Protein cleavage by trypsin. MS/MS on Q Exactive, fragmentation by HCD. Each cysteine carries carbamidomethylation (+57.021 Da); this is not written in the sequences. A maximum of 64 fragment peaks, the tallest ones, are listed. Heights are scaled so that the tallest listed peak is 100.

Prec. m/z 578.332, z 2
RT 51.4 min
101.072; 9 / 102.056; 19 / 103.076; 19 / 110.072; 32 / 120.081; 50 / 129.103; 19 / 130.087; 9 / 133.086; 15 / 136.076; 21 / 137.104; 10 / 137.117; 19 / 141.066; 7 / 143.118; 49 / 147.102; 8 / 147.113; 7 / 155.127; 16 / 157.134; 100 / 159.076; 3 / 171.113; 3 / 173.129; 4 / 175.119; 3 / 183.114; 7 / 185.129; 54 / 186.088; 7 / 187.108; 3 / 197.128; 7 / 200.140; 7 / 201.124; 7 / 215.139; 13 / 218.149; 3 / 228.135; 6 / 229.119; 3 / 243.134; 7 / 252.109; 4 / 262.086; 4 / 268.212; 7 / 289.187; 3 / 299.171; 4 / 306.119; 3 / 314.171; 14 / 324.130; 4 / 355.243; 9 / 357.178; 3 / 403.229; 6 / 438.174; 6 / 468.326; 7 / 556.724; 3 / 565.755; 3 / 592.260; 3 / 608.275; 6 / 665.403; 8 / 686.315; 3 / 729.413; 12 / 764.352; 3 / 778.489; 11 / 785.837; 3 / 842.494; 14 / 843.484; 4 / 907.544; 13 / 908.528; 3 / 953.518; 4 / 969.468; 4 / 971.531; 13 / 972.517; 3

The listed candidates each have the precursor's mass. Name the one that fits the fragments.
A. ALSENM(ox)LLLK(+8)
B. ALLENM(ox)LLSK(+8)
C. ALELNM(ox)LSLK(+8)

C, i.e. ALELNM(ox)LSLK(+8).

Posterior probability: 0.99
Interpreted peaks: 102.056 -> E immonium, 137.117 -> y1-H2O, 155.127 -> y1, 157.134 -> a2, 185.129 -> b2, 268.212 -> y2, 314.171 -> b3, 355.243 -> y3, 357.178 -> internal ELN, 468.326 -> y4, 665.403 -> y6-CH4SO, 729.413 -> y6, 778.489 -> y7-CH4SO, 842.494 -> y7, 953.518 -> y8-H2O, 971.531 -> y8